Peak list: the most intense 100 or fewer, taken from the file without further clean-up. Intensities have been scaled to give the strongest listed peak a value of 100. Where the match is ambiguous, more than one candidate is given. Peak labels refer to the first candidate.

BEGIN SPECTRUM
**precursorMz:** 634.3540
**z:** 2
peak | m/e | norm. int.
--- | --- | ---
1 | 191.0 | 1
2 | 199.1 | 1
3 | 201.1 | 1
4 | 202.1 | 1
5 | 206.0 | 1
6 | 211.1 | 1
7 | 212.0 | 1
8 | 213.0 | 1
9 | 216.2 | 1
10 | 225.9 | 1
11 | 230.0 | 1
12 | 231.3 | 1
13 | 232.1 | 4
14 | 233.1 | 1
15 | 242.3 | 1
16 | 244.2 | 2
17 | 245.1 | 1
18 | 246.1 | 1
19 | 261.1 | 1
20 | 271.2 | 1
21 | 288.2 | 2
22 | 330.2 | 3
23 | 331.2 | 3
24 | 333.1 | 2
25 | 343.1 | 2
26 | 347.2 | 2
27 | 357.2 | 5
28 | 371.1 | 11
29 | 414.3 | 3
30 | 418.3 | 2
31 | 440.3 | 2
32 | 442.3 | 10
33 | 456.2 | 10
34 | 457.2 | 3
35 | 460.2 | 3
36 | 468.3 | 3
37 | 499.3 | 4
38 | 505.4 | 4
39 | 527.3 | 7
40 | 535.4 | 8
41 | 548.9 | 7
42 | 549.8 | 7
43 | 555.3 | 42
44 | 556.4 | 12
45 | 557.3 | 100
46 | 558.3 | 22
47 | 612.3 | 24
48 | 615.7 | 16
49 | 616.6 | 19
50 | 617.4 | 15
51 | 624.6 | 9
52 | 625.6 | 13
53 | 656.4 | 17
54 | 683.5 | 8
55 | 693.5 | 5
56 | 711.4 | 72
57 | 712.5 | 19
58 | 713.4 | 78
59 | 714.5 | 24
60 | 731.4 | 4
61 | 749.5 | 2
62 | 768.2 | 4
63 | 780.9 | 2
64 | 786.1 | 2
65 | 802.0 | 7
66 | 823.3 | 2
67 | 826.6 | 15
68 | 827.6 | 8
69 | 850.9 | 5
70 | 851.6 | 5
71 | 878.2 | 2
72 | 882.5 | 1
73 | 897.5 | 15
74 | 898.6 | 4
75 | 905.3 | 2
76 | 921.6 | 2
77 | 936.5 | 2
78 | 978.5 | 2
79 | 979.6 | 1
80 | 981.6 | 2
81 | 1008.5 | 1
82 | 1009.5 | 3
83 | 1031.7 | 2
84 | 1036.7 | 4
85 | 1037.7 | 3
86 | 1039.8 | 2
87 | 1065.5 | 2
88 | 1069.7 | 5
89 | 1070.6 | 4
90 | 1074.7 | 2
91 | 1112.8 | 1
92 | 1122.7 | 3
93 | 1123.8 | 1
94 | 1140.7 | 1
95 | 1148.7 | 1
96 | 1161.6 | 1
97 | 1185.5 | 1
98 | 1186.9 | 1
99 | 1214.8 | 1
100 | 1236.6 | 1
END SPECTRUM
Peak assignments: 232.1: y2, 330.2: y3-NH3, 343.1: a3, 347.2: y3, 357.2: y7++, 371.1: b3, 414.3: a4, 442.3: b4, 460.2: y4, 527.3: a5, 555.3: b5, 557.3: y5, 558.3: y5 M+1, 612.3: b6, 625.6: prec-H2O++, 656.4: y6, 683.5: a7, 693.5: b7-H2O, 711.4: b7, 712.5: b7 M+1, 713.4: y7, 714.5: y7 M+1, 826.6: y8, 827.6: y8 M+1, 897.5: y9, 898.6: y9 M+1, 1036.7: b10, 1037.7: b10 M+1
Putative IDs: {"(+57.02)-VVDALGVPIDGR": 0.70, "VVD(+57.02)ALGVPIDGR": 0.20}
Localization is not certain.

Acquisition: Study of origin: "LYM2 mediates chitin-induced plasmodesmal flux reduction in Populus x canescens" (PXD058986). Biological source: Populus tremula x Populus alba. Sample conditions: strain: INRA 717-1B4; material: leaf; extract: chitin bead affinity pull-down, SDS-PAGE gel slice in-gel tryptic digest. The enzyme used for digestion was trypsin. Instrument used: LTQ Orbitrap Velos. Fragments were measured at unit resolution, so match them within 0.5 m/z.